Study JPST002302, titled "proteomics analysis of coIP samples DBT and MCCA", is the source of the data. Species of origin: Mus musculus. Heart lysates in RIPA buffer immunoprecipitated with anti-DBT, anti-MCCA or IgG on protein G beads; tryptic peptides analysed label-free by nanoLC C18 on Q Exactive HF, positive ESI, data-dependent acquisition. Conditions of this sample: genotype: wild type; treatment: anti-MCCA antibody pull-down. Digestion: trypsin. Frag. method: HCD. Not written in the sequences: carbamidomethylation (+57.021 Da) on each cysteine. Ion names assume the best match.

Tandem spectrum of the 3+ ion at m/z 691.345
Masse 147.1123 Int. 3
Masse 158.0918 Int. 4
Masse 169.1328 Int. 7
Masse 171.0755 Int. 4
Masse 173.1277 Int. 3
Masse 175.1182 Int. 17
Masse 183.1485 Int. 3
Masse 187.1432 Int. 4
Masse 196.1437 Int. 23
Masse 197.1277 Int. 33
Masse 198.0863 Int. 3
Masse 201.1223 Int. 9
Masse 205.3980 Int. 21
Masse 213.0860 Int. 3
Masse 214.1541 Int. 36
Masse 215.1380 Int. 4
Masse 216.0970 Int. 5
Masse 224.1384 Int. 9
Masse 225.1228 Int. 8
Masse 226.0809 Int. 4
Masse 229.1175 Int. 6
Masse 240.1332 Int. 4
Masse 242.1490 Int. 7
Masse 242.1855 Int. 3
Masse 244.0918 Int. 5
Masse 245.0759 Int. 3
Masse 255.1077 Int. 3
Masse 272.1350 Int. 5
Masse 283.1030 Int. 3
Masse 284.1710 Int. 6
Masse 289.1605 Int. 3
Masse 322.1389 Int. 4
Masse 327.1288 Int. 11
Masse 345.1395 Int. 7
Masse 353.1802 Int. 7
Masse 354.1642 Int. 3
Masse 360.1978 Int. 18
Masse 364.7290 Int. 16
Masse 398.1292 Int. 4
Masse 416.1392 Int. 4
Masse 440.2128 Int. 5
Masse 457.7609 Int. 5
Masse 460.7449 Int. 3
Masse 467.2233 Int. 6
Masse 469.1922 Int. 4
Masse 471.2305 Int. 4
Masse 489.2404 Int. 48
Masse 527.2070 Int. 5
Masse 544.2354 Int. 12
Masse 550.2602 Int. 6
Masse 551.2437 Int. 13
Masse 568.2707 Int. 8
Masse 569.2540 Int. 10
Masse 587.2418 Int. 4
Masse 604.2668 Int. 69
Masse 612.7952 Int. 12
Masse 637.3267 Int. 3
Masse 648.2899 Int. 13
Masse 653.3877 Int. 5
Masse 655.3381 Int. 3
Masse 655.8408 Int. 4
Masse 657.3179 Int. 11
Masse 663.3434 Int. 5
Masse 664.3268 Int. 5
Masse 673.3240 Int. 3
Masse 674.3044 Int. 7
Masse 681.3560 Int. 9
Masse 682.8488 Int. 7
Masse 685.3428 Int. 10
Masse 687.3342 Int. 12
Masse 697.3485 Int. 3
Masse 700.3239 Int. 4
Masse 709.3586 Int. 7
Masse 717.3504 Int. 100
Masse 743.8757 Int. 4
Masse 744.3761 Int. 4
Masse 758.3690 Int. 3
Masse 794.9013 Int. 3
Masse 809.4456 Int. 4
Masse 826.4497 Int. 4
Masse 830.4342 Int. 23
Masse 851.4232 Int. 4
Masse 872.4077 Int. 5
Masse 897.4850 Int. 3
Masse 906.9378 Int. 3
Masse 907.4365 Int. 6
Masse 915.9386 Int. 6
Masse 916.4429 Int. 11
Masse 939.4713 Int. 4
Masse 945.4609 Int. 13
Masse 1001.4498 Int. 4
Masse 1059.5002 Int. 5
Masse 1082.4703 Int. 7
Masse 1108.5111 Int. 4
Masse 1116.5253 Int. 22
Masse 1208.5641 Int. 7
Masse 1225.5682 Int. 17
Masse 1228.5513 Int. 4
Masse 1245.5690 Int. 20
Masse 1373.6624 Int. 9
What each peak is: [(175.1182, "y1"), (289.1605, "y2"), (360.1978, "y3"), (489.2404, "y4"), (604.2668, "y5"), (717.3504, "y6"), (830.4342, "y7"), (945.4609, "y8"), (1059.5002, "y9"), (1116.5253, "y10"), (1245.5690, "y11"), (1373.6624, "y12"), (687.3342, "y12(2+)"), (743.8757, "y13(2+)"), (851.4232, "y15(2+)"), (915.9386, "y16(2+)"), (242.1490, "b2"), (158.0918, "y1-NH3"), (272.1350, "y2-NH3"), (471.2305, "y4-H2O"), (587.2418, "y5-NH3"), (700.3239, "y6-NH3"), (1228.5513, "y11-NH3"), (906.9378, "y16-H2O(2+)"), (907.4365, "y16-NH3(2+)"), (224.1384, "b2-H2O"), (225.1228, "b2-NH3"), (353.1802, "b3-H2O"), (354.1642, "b3-NH3"), (467.2233, "b4-H2O"), (568.2707, "b5-H2O"), (569.2540, "b5-NH3"), (681.3560, "b6-H2O"), (809.4456, "b7-H2O"), (939.4713, "b8-NH3"), (1225.5682, "b11-NH3"), (612.7952, "b11-H2O(2+)"), (214.1541, "a2"), (685.3428, "parent-H2O(3+)"), (187.1432, "TL-CO internal"), (197.1277, "TL-H2O internal"), (198.0863, "NT-H2O internal"), (201.1223, "DI-CO internal"), (215.1380, "TL internal"), (216.0970, "NT internal"), (226.0809, "EN-H2O internal"), (229.1175, "DI internal"), (242.1855, "LK internal"), (244.0918, "EN internal"), (245.0759, "DE internal"), (327.1288, "ENT-H2O internal"), (345.1395, "ENT internal"), (416.1392, "EGND internal"), (744.3761, "y13(2+)+i"), (916.4429, "y16(2+)+i")]
Putative peptide: QIENTLKEGNDILDEANR 0.99
Chemical formula: C85H142N26O34
Theoretical neutral mass: 2071.0182 Da
Matched intensity: 71%
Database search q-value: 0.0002
Protein match: Laminin subunit alpha-2 (Lama2, Q60675)
Location: 1823-1840